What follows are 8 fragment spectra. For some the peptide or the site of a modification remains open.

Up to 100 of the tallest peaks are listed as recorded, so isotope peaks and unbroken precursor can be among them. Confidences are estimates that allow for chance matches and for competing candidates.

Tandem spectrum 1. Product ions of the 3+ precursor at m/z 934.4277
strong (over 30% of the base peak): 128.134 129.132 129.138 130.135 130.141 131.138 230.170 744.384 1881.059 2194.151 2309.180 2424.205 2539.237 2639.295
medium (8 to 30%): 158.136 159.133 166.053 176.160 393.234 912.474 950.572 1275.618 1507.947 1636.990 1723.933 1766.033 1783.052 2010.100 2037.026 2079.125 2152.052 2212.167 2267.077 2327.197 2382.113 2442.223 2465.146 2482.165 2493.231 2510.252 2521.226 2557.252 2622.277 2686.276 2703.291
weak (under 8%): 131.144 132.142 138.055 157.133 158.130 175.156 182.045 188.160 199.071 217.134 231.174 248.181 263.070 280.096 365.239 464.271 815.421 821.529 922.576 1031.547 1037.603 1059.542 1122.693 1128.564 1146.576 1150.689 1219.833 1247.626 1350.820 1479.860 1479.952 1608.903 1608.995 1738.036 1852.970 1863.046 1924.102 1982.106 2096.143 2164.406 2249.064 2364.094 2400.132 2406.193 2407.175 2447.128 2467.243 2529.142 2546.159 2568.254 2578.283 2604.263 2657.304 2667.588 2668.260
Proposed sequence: [+229.1629]-YAK[+229.1629]ESLK[+229.1629]EEDES[+79.9663]DDDNM[+15.9949]
ID confidence: 0.99
Close rivals: none close
PTMs: a TMT 6/10/11-plex tag on the N-terminus, a TMT 6/10/11-plex tag on K3, a TMT 6/10/11-plex tag on K7, phosphorylation on S12 and oxidation on M17; Chemical formula: C105[13C]12H185N23[15N]3O48PS; Calculated mass: 2800.2607 Da; Precursor mass error: +0.2 ppm; Bond coverage: 14 of 16
Ion assignments: reporter ion = 128.134; reporter ion = 129.132; reporter ion = 129.138; reporter ion = 130.135; reporter ion = 130.141; reporter ion = 131.138; reporter ion = 131.144; reporter ion 13C = 132.142; y1+ = 166.053; cleaved tag = 230.170; cleaved tag 13C = 231.174; y2-NH3+ = 263.070; y2+ = 280.096; a1+ = 365.239; b1+ = 393.234; b2+ = 464.271; b3+ = 821.529; a4+ = 922.576; b4+ = 950.572; b5+ = 1037.603; a6+ = 1122.693; b13++ = 1146.576; b6+ = 1150.689; a7+ = 1479.952; b7+ = 1507.947; a8+ = 1608.995; b8+ = 1636.990; a9+ = 1738.036; b9+ = 1766.033; b10-H2O+ = 1863.046; b10+ = 1881.059; a11+ = 1982.106; b11+ = 2010.100; b12-H3PO4+ = 2079.125; b13-H3PO4+ = 2194.151; b14-H3PO4+ = 2309.180; b15-H3PO4+ = 2424.205

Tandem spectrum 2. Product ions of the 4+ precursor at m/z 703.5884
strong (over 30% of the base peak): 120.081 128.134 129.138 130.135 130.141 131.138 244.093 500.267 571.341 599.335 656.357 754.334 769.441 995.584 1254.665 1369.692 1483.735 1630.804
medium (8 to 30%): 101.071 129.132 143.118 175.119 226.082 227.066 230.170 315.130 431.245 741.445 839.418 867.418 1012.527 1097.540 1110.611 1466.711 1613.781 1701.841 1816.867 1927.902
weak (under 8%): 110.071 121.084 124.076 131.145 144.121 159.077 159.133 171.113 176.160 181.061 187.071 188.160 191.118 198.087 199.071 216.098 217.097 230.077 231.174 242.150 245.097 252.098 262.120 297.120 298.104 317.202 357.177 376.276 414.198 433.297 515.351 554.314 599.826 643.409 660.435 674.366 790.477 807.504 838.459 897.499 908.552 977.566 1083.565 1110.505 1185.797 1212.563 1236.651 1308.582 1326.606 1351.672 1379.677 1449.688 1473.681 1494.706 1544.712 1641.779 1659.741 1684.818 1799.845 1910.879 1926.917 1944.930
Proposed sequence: [+229.1629]-SNS[+79.9663]VGIQDAFNDGSDSTFQK[+229.1629]R
ID confidence: 0.98
Close rivals: none close
PTMs: a TMT 6/10/11-plex tag on the N-terminus, phosphorylation on S3 and a TMT 6/10/11-plex tag on K20; Chemical formula: C110[13C]8H186N31[15N]2O44P; Calculated mass: 2810.3278 Da; Precursor mass error: -1.2 ppm; Bond coverage: 16 of 20
Ion assignments: Imm-Q = 101.071; Imm-F = 120.081; Imm-F 13C = 121.084; reporter ion = 128.134; reporter ion = 129.132; reporter ion = 129.138; reporter ion = 130.135; reporter ion = 130.141; reporter ion = 131.138; reporter ion = 131.145; GI-CO internal = 143.118; GI-CO internal 13C = 144.121; DA-CO internal = 159.077; GI internal = 171.113; y1+ = 175.119; DA internal = 187.071; QD-CO internal = 216.098; ND internal = 230.077; cleaved tag = 230.170; cleaved tag 13C = 231.174; IQ internal = 242.150; QD internal = 244.093; QD internal 13C = 245.097; FN internal = 262.120; QDA internal = 315.130; b1+ = 317.202; IQD internal = 357.177; GIQD internal = 414.198; b2+ = 431.245; b3-H3PO4+ = 500.267; y2-NH3+ = 515.351; y3-NH3+ = 643.409; b5-H3PO4+ = 656.357; y3+ = 660.435; b5+ = 754.334; b6-H3PO4+ = 769.441; y4-NH3+ = 790.477; y4+ = 807.504; a6+ = 839.418; b6+ = 867.418; b7-H3PO4+ = 897.499; y5+ = 908.552; y6-H2O+ = 977.566; y6+ = 995.584; b8-H3PO4+ = 1012.527; b9-H3PO4+ = 1083.565; b8+ = 1110.505; y7+ = 1110.611; y9-H2O+ = 1236.651; y9+ = 1254.665; y10-H2O+ = 1351.672; y10+ = 1369.692; y11-NH3+ = 1466.711; y11+ = 1483.735; y12-NH3+ = 1613.781; y12+ = 1630.804; y13-NH3+ = 1684.818; y13+ = 1701.841; y14-NH3+ = 1799.845; y14+ = 1816.867; y15-H2O+ = 1926.917; y15-NH3+ = 1927.902; y15+ = 1944.930

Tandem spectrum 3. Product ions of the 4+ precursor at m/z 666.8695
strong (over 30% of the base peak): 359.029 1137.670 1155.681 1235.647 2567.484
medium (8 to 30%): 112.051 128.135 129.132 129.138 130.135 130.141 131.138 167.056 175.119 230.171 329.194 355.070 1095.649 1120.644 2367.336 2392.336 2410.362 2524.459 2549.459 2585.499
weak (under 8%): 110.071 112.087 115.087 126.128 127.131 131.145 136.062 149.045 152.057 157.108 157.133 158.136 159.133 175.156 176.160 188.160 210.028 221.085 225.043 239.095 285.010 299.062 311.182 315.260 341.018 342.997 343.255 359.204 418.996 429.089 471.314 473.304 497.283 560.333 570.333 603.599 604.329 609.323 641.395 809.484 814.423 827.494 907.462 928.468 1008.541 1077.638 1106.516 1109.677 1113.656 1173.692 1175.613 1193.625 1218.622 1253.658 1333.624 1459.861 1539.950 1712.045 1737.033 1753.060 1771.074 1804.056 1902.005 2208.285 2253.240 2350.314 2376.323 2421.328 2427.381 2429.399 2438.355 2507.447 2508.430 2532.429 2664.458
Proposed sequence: [+229.1629]-IQNNDNVGK[+229.1629]PK[+229.1629]SRS[+79.9663]PSR
ID confidence: 0.80
Close rivals: [+229.1629]-IQNNDNVGK[+229.1629]PK[+229.1629]S[+79.9663]RSPSR [0.10]
The peaks do not settle the modification site.
Ion assignments for the leading candidate: Imm-R-NH3 = 112.087; reporter ion = 126.128; reporter ion = 127.131; reporter ion = 128.135; reporter ion = 129.132; reporter ion = 129.138; reporter ion = 130.135; reporter ion = 130.141; reporter ion = 131.138; reporter ion = 131.145; y1-H2O+ = 157.108; y1+ = 175.119; cleaved tag = 230.171; a1+ = 315.260; b1+ = 343.255; y3+ = 359.204; b2+ = 471.314; b5+ = 814.423; b6+ = 928.468; y10-H3PO4+ = 1539.950; y12-H3PO4+ = 1753.060; b14-H3PO4+ = 2208.285; prec+ = 2664.458

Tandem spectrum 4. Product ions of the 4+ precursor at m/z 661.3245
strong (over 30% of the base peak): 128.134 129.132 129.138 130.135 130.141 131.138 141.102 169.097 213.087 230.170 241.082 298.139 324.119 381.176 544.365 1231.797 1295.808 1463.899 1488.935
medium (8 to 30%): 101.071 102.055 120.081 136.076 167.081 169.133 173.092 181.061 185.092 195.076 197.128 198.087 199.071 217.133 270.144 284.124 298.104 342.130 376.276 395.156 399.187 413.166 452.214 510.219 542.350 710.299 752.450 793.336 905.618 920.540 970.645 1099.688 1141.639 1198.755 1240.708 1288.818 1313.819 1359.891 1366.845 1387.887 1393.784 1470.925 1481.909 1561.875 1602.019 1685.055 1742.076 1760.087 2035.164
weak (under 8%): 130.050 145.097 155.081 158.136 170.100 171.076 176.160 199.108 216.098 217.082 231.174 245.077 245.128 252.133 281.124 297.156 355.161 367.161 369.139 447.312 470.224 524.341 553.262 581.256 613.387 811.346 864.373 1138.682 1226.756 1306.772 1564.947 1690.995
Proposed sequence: [+42.0106]-S[+79.9663]ETAPAETATPAPVEK[+229.1629]S[+79.9663]PAK[+229.1629]
ID confidence: 0.75
Close rivals: [+42.0106]-SET[+79.9663]APAETATPAPVEK[+229.1629]S[+79.9663]PAK[+229.1629] [0.20]
The peaks do not settle the modification site.
Ion assignments for the leading candidate: Imm-E = 102.055; reporter ion = 128.134; reporter ion = 129.132; reporter ion = 129.138; reporter ion = 130.135; reporter ion = 130.141; reporter ion = 131.138; cleaved tag = 230.170; cleaved tag 13C = 231.174; b2-H3PO4+ = 241.082; TAP-H2O internal = 252.133; TAP internal = 270.144; PAE internal = 298.139; b3-H3PO4+ = 342.130; y1+ = 376.276; ETAP internal = 399.187; b4-H3PO4+ = 413.166; y2+ = 447.312; PAETA internal = 470.224; b5-H3PO4+ = 510.219; y3+ = 544.365; b6-H3PO4+ = 581.256; y4-H3PO4+ = 613.387; b7-H3PO4+ = 710.299; b8-H3PO4+ = 811.346; y5-H3PO4+ = 970.645; y6-H3PO4+ = 1099.688; y7-H3PO4+ = 1198.755; y8-H3PO4+ = 1295.808; y9-H3PO4+ = 1366.845; y8+ = 1393.784; y10-H3PO4+ = 1463.899; y10+ = 1561.875; y11-H3PO4+ = 1564.947

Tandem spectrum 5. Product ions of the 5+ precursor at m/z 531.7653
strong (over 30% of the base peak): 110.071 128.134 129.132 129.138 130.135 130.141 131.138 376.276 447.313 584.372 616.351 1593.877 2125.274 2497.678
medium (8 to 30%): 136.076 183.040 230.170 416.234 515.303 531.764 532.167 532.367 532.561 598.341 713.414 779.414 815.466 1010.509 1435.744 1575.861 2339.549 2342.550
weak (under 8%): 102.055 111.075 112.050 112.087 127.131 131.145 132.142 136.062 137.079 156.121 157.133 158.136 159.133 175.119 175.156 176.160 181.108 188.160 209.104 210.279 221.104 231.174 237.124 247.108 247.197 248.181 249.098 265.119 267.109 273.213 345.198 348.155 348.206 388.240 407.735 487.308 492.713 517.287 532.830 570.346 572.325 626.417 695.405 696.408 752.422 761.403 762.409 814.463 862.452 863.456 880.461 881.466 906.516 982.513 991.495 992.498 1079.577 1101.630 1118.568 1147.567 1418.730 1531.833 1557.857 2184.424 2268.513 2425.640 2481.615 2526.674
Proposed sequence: [+229.1629]-AAK[+229.1629]PK[+229.1629]AAK[+229.1629]PK[+229.1629]AAK[+229.1629]
ID confidence: 0.90
Close rivals: none close
PTMs: a TMT 6/10/11-plex tag on the N-terminus, a TMT 6/10/11-plex tag on K3, a TMT 6/10/11-plex tag on K5, a TMT 6/10/11-plex tag on K8, a TMT 6/10/11-plex tag on K10 and a TMT 6/10/11-plex tag on K13; Chemical formula: C106[13C]24H226N24[15N]6O26; Calculated mass: 2653.7912 Da; Precursor mass error: -0.4 ppm; Bond coverage: 2 of 12
Ion assignments: reporter ion = 127.131; reporter ion = 128.134; reporter ion = 129.132; reporter ion = 129.138; reporter ion = 130.135; reporter ion = 130.141; reporter ion = 131.138; reporter ion = 131.145; reporter ion 13C = 132.142; cleaved tag = 230.170; cleaved tag 13C = 231.174; a1+ = 273.213; y1+ = 376.276; y2+ = 447.313; prec^5 = 531.764

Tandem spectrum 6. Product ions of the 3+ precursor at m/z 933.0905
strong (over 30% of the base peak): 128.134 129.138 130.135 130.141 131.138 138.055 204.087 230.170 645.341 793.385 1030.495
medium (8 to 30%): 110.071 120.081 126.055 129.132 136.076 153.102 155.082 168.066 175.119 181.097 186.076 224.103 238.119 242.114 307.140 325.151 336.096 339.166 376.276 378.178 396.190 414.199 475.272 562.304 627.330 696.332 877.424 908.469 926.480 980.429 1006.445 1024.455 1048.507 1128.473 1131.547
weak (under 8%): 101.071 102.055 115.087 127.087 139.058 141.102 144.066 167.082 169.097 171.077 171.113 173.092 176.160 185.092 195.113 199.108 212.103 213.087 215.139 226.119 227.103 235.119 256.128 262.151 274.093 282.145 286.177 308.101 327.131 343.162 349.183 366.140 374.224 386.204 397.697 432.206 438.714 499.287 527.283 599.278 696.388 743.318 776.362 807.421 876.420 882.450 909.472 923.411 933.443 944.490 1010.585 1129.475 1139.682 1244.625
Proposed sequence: [+229.1629]-SGTST[+79.9663]PTTPGSTAITPGT[+79.9663]PPSYSSR
ID confidence: 0.90
Close rivals: none close
PTMs: a TMT 6/10/11-plex tag on the N-terminus, phosphorylation on T5 and phosphorylation on T18; Chemical formula: C109[13C]4H184N29[15N]O48P2; Calculated mass: 2796.2459 Da; Precursor mass error: +1.3 ppm; Bond coverage: 11 of 24
Ion assignments: reporter ion = 128.134; reporter ion = 129.132; reporter ion = 129.138; reporter ion = 130.135; reporter ion = 130.141; reporter ion = 131.138; Imm-Y = 136.076; y1+ = 175.119; PGS-H2O internal = 224.103; cleaved tag = 230.170; TPG-H2O internal = 238.119; PGS internal = 242.114; TPG internal = 256.128; y2+ = 262.151; PPS internal = 282.145; TAI internal = 286.177; PGT[+79.9663] internal = 336.096; TPGS internal = 343.162; y3+ = 349.183; b2+ = 374.224; PGSTA internal = 414.199; y8-H3PO4++ = 438.714; b3+ = 475.272; PGSTAI internal = 527.283; b4+ = 562.304; y5+ = 599.278; b5-H3PO4+ = 645.341; y6+ = 696.332; b5+ = 743.318; y7-NH3+ = 776.362; y7+ = 793.385; y8-H3PO4+ = 876.420; b7-H2O+ = 923.411; b8-H3PO4+ = 944.490; b8-H2O+ = 1024.455; y10-H3PO4+ = 1030.495; y10+ = 1128.473; y10+ 13C = 1129.475; y11-H3PO4+ = 1131.547; y12-H3PO4+ = 1244.625

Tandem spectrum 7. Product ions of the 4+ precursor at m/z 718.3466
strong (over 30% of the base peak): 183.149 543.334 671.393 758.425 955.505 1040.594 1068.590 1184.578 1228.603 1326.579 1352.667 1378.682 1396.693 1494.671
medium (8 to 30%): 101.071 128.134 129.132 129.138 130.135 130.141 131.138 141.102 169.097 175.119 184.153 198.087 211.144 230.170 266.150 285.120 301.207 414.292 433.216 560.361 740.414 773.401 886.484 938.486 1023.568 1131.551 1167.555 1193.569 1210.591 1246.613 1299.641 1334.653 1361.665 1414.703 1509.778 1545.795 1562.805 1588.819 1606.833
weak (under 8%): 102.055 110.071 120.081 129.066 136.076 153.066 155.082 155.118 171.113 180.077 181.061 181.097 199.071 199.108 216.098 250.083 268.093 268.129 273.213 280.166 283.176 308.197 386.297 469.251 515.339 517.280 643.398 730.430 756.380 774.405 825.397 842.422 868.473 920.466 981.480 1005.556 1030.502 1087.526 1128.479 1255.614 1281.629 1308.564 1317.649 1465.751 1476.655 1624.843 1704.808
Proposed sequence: [+229.1629]-ALEQSQS[+79.9663]LPLPAPTSTS[+79.9663]PSRGNSR
ID confidence: 0.85
Close rivals: [+229.1629]-ALEQSQS[+79.9663]LPLPAPTS[+79.9663]TSPSRGNSR [0.10]
The peaks do not settle the modification site.
PTMs: a TMT 6/10/11-plex tag on the N-terminus, phosphorylation on S7 and phosphorylation on S17; Chemical formula: C111[13C]4H195N34[15N]O46P2; Calculated mass: 2869.3575 Da; Precursor mass error: -0.1 ppm; Bond coverage: 13 of 23
Ion assignments for the leading candidate: Imm-Q = 101.071; Imm-E = 102.055; reporter ion = 128.134; reporter ion = 129.132; reporter ion = 129.138; reporter ion = 130.135; reporter ion = 130.141; reporter ion = 131.138; PA-CO internal = 141.102; PA internal = 169.097; PT-CO internal = 171.113; y1+ = 175.119; PT-H2O internal = 181.097; LP-CO internal = 183.149; LP-CO internal 13C = 184.153; QS-H2O internal = 198.087; PT internal = 199.108; LP internal = 211.144; QS internal = 216.098; cleaved tag = 230.170; PAP internal = 266.150; a1+ = 273.213; b1+ = 301.207; PLP internal = 308.197; a2+ = 386.297; b2+ = 414.292; y4+ = 433.216; a3+ = 515.339; b3+ = 543.334; a4+ = 643.398; b4+ = 671.393; a5+ = 730.430; b5-H2O+ = 740.414; y7-NH3+ = 756.380; b5+ = 758.425; y7+ = 773.401; y7+ 13C = 774.405; y8-H3PO4+ = 842.422; b6-H2O+ = 868.473; b6+ = 886.484; b7-H3PO4+ = 955.505; y10-H3PO4+ = 1030.502; b8-H3PO4+ = 1068.590; y10+ = 1128.479; y11-H3PO4+ = 1131.551; y12-H3PO4+ = 1228.603; y13-H3PO4+ = 1299.641; y12-H2O+ = 1308.564; y12+ = 1326.579; y14-H3PO4+ = 1396.693; y14-H2O+ = 1476.655; y14+ = 1494.671; y15-H3PO4+ = 1509.778; y16-H3PO4+ = 1606.833; y16+ = 1704.808

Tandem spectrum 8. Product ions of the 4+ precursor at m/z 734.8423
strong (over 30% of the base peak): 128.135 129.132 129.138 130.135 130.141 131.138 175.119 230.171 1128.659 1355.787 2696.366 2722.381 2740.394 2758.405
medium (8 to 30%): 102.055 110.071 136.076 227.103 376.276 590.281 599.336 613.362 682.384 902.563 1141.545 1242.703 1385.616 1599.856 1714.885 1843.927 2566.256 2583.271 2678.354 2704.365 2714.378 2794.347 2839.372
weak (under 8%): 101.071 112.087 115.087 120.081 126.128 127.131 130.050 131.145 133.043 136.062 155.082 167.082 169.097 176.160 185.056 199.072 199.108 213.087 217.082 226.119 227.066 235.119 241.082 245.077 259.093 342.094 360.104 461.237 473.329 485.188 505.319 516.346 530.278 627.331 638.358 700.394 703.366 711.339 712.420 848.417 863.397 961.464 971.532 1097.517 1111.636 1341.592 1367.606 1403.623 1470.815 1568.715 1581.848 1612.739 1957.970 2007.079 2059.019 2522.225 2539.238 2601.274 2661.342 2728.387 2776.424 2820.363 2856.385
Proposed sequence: [+229.1629]-GRTS[+79.9663]ST[+79.9663]NEDEDLNPEQK[+229.1629]IER
ID confidence: 0.45
Close rivals: [+229.1629]-GRT[+79.9663]SST[+79.9663]NEDEDLNPEQK[+229.1629]IER [0.25]; [+229.1629]-GRTS[+79.9663]S[+79.9663]TNEDEDLNPEQK[+229.1629]IER [0.10]; [+229.1629]-GRTSS[+79.9663]T[+79.9663]NEDEDLNPEQK[+229.1629]IER [0.10]
The peaks do not settle the modification site.
Ion assignments for the leading candidate: Imm-Q = 101.071; Imm-E = 102.055; Imm-R-NH3 = 112.087; reporter ion = 126.128; reporter ion = 127.131; reporter ion = 128.135; reporter ion = 129.132; reporter ion = 129.138; reporter ion = 130.135; reporter ion = 130.141; reporter ion = 131.138; reporter ion = 131.145; y1+ = 175.119; cleaved tag = 230.171; DED-H2O internal = 342.094; DED internal = 360.104; a3+ = 516.346; b4-H3PO4+ = 613.362; b5-H3PO4+ = 700.394; b4+ = 711.339; PEQK[+229.1629] internal = 712.420; y5+ = 902.563; y7-NH3+ = 1111.636; y7+ = 1128.659; y8+ = 1242.703; y9+ = 1355.787; y10+ = 1470.815; y11-H2O+ = 1581.848; y11+ = 1599.856; y12+ = 1714.885; y13+ = 1843.927; y14+ = 1957.970

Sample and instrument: Origin (species): Homo sapiens. Digestion was done with trypsin. Tandem mass spectra were obtained on Q Exactive HF-X. Charge deconvolution was applied to those fragments whose charge was readable.